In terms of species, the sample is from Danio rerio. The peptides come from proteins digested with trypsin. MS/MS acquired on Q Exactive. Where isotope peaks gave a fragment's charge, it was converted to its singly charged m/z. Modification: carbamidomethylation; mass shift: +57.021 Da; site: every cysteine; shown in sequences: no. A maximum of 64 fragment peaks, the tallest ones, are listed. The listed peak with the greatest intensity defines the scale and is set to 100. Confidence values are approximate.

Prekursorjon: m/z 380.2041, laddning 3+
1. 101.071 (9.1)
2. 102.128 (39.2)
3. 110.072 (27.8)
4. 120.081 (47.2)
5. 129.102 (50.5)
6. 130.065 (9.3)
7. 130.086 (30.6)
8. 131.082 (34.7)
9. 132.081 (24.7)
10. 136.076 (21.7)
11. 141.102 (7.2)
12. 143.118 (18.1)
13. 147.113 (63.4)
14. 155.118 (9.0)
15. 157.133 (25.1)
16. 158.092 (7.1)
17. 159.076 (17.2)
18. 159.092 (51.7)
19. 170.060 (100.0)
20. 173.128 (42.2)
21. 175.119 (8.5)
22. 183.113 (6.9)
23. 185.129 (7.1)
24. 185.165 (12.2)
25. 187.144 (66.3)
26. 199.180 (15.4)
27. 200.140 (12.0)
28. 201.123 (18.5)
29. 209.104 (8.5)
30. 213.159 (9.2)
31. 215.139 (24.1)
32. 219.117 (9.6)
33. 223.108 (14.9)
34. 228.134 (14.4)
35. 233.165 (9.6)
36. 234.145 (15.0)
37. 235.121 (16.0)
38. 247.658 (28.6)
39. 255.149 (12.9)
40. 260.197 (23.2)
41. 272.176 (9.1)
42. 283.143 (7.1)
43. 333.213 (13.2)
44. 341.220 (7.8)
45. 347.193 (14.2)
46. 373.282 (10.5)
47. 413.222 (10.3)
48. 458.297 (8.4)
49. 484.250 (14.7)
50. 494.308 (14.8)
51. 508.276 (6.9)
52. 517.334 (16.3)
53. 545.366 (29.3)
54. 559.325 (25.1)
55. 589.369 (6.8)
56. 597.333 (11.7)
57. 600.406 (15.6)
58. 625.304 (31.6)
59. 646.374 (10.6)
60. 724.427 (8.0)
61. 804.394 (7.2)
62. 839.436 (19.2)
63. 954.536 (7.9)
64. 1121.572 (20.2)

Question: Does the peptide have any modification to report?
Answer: Nope.

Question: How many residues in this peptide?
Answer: Residue count: 9.

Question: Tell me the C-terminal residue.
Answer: K, that is, lysine.

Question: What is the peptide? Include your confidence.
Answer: WLNQLHAEK
Confidence: very strong

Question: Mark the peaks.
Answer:
ion	m/z
y1	147.113
y3	347.193
y4	484.250
y5	597.333
y7	839.436
y1-H2O	129.102
y1-NH3	130.086
a2	272.176
immonium Q	101.071
immonium H	110.072
immonium W	159.092

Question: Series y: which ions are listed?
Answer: y1, y3, y4, y5 and y7.

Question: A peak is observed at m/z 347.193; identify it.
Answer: It is y3 at m/z 347.193: the last 3 residues (AEK), charge 1+.